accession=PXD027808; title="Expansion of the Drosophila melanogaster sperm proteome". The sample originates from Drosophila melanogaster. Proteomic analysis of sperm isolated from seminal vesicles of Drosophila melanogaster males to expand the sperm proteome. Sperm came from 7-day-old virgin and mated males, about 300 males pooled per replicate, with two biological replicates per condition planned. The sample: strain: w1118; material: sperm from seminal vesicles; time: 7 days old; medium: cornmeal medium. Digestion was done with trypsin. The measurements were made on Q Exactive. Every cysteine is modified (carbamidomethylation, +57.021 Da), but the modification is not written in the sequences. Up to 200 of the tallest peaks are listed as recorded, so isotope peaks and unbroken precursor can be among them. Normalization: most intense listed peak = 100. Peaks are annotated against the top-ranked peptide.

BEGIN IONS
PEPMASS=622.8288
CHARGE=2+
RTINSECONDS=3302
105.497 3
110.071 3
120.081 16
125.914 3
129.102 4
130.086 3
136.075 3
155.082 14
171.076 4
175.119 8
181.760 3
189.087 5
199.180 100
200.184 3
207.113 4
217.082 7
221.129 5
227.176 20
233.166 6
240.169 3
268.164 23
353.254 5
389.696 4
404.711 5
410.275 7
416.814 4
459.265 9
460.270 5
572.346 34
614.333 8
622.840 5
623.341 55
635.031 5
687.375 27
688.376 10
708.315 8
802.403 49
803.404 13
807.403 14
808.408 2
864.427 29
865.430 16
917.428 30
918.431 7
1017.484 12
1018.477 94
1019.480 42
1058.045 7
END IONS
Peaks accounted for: y1 +R (175.12), y4 +ANV (459.27), y5 +I (572.35), y6 +D (687.38), y7 +N[+0.9840] (802.40), y8 +D (917.43), y9 +T (1018.48), b2 +LI (227.18), a2 (199.18), int. TD-CO (189.09), int. TD (217.08), a2 isotope (200.18), y4 isotope (460.27), y6 isotope (688.38), y7 isotope (803.40), y8 isotope (918.43), y9 isotope (1019.48)
Possible peptides:
- LITDN[+0.9840]DIANVR [very strong]
PTMs: deamidation on N5
Elemental formula: C52H89N15O20
Calculated mass: 1243.6408 Da
Mass error: +1.8 ppm
Cleavages seen: 7 of 10
Measured neutral mass: 1243.643 Da
Residues whose order the peaks leave open: A8-V10